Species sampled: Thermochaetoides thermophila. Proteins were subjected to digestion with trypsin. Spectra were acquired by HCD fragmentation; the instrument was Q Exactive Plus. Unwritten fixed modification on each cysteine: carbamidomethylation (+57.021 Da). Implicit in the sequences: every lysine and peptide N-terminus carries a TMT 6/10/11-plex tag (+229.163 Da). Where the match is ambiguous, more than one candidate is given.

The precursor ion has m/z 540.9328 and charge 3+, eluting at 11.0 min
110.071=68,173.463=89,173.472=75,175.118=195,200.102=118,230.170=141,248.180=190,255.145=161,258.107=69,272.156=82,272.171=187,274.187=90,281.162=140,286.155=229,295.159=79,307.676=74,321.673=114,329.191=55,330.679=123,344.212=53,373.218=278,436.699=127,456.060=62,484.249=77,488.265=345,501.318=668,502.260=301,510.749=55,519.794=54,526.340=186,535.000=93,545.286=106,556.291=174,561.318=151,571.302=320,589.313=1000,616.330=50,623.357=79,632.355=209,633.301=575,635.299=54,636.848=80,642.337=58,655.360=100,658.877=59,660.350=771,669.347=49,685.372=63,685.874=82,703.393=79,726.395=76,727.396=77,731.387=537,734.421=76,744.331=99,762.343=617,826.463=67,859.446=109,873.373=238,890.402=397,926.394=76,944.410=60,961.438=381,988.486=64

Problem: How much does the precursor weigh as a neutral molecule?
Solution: (m/z − 1.00728) × 3 = 1619.777 Da.

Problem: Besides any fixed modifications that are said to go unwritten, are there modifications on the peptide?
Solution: Modifications to report: none.

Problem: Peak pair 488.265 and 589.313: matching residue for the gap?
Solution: Difference 101.048, in line with threonine (T) (residue mass 101.048).

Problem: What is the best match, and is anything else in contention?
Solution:
1. SGNTAAQEMETPR, 0.99

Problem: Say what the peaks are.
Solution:
175.118,y1
200.102,int AQ
230.170,cleaved tag
255.145,y2-NH3
258.107,int QE
272.171,y2
373.218,y3
436.699,y7-H2O++
484.249,y4-H2O
488.265,b3
502.260,y4
561.318,a4
571.302,b4-H2O
589.313,b4
632.355,a5
633.301,y5
642.337,b5-H2O
660.350,b5
703.393,a6
731.387,b6
744.331,y6-H2O
762.343,y6
859.446,b7
873.373,y7-NH3
890.402,y7
944.410,y8-NH3
961.438,y8
988.486,b8

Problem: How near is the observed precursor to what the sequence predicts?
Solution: The deviation from the calculated m/z of 540.9332 is -0.6 ppm.

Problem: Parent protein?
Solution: Putative heat shock protein (CTHT_0021290, G0S8C8, Chaetomium thermophilum), residues 129 to 141.

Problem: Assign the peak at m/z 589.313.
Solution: m/z 589.313: b4, the first 4 residues (SGNT), charge 1+.